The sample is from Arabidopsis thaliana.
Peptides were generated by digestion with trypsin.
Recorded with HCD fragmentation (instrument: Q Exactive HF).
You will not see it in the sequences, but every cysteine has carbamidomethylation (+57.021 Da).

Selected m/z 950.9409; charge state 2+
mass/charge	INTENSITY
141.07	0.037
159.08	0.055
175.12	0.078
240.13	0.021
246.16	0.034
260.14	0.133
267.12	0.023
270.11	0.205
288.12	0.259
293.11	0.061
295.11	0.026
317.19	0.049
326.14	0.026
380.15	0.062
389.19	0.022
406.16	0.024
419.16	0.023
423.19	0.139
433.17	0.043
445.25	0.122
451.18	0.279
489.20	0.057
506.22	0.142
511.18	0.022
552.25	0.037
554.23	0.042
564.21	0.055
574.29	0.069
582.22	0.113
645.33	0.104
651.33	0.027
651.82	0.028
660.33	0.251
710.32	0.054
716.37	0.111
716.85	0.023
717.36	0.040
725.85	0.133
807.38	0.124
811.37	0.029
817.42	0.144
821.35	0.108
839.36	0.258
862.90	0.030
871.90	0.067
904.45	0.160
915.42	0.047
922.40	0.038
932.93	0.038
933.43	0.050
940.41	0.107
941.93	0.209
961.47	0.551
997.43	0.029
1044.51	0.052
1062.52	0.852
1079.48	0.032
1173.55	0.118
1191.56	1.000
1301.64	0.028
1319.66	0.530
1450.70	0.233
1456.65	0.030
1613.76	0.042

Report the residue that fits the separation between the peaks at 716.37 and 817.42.
The gap amounts to 101.05; the matching residue is threonine (T) at residue mass 101.05.

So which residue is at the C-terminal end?
R, that is, arginine.

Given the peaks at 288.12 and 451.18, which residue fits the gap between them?
Here the gap is 163.06, a match for tyrosine (Y) with its residue mass of 163.06.

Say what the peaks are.
y1: 175.12
y2: 246.16
y3: 317.19
y4: 445.25
y5: 574.29
y6: 645.33
y7: 716.37
y8: 817.42
y9: 904.45
y10: 961.47
y11: 1062.52
y12: 1191.56
y13: 1319.66
y13^2+: 660.33
y14: 1450.70
y14^2+: 725.85
y15: 1613.76
y15^2+: 807.38
y16^2+: 871.90
y17^2+: 915.42
b2: 159.08
b3: 288.12
b4: 451.18
b5: 582.22
b6: 710.32
b7: 839.36
b8: 940.41
b9: 997.43
y11-H2O: 1044.51
y12-H2O: 1173.55
y13-H2O: 1301.64
y13-H2O^2+: 651.33
y13-NH3^2+: 651.82
y14-H2O^2+: 716.85
y16-H2O^2+: 862.90
b2-H2O: 141.07
b3-H2O: 270.11
b4-H2O: 433.17
b5-H2O: 564.21
b7-H2O: 821.35
b8-H2O: 922.40
a4: 423.19
a5: 554.23
a7: 811.37
p-H2O^2+: 941.93
internal MK: 260.14
internal YM-CO: 267.12
internal EY: 293.11
internal YM: 295.11
internal SEY: 380.15
internal MKE: 389.19
internal SEYM: 511.18
internal EYMK: 552.25

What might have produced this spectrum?
ASEYMKETGSTAAEQAAR (near certain)

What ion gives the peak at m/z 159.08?
m/z 159.08 is b2: the first 2 residues (AS), charge 1+.

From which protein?
(thale cress) hypothetical protein (AT9943_LOCUS9247, A0A7G2EGW6), residues 626 to 643; the same sequence is also encoded elsewhere (other genes: 5).

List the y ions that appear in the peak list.
y1, y2, y3, y4, y5, y6, y7, y8, y9, y10, y11, y12, y13, y14, y15, y16 and y17.